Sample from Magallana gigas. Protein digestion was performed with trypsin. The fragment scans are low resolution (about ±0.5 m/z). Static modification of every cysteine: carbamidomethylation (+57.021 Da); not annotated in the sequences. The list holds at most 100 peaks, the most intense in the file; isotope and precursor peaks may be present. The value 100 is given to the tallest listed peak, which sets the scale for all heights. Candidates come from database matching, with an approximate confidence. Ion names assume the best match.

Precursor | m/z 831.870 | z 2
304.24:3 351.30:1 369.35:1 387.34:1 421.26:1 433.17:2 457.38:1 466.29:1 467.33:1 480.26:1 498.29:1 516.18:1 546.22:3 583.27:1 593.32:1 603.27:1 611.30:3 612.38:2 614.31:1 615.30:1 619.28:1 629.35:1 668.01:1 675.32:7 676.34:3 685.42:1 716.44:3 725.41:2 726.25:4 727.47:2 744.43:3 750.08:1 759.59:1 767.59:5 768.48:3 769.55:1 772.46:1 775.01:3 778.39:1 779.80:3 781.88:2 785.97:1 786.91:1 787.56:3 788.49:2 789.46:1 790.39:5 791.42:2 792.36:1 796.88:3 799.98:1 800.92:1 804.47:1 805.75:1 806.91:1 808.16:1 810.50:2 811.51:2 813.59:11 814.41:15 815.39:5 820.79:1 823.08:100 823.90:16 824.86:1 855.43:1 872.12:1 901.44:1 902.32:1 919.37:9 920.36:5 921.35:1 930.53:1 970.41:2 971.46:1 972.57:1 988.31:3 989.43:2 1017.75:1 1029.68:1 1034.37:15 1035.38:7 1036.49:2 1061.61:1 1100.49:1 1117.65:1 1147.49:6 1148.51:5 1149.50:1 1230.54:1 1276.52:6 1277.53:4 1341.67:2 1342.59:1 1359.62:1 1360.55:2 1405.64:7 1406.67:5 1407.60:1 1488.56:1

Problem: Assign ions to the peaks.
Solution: y2 (304.24) | y3 (433.17) | y4 (546.22) | y5 (675.32) | y6 (790.39) | y7 (919.37) | y8 (1034.37) | y9 (1147.49) | y10 (1276.52) | y11 (1405.64) | b6 (744.43) | b8 (988.31) | b5-18 (611.30) | b6-18 (726.25) | parent-18(2+) (823.08) | b5-18 13C (612.38) | y5 13C (676.34) | y6 13C (791.42) | y7 13C (920.36) | b8 13C (989.43) | y8 13C (1035.38) | y9 13C (1148.51) | y10 13C (1277.53) | y11 13C (1406.67)

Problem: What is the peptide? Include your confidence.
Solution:
- EKEELDEDELEER (99%)